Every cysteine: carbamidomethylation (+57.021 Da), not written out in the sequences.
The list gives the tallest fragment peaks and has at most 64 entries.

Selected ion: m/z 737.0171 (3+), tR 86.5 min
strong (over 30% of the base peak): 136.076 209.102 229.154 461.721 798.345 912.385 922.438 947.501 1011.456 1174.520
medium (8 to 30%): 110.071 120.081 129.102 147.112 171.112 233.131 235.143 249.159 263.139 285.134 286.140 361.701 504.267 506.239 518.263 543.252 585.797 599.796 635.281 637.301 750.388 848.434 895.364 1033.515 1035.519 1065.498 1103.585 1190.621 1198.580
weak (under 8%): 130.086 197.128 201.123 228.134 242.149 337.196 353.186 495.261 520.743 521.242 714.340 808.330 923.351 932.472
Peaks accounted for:
147.112 → y1 +K
506.239 → y4 +NNM
635.281 → y5 +E
798.345 → y6 +Y
912.385 → y7 +N
1011.456 → y8 +V
1174.520 → y9 +Y
209.102 → b2 +AH
337.196 → b3 +K
637.301 → b6 +GDQ
750.388 → b7 +I
922.438 → b9 +GD
461.721 → b9(2+)
1035.519 → b10 +I
518.263 → b10(2+)
1198.580 → b11 +Y
599.796 → b11(2+)
129.102 → y1-H2O
130.086 → y1-NH3
895.364 → y7-NH3
171.112 → internal-IG
235.143 → internal-YV-CO
242.149 → internal-QI
263.139 → internal-YV
286.140 → internal-IGD
110.071 → imm H
136.076 → imm Y
Assignment: AHKGDQIGDIYVNYENNMK, probability 0.99
PTMs: none | Matched intensity: 67% | Bonds covered: 12 of 18 | Neutral mass: 2208.029 Da | Residues whose order the peaks leave open: A1-H2, G4-Q6, G8-D9, N16-M18

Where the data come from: Conditions of this sample: organism: microbial mat metagenome (Epsilon- and Gammaproteobacteria); material: filamentous microbial biofilm; setting: shallow-water marine gas vent, about 3 m depth; extract: total protein, Laemmli buffer and urea, in-gel trypsin digest; method: label-free nanoLC-MS/MS, C18, Q Exactive HF, data-dependent acquisition. Proteins were subjected to digestion with trypsin.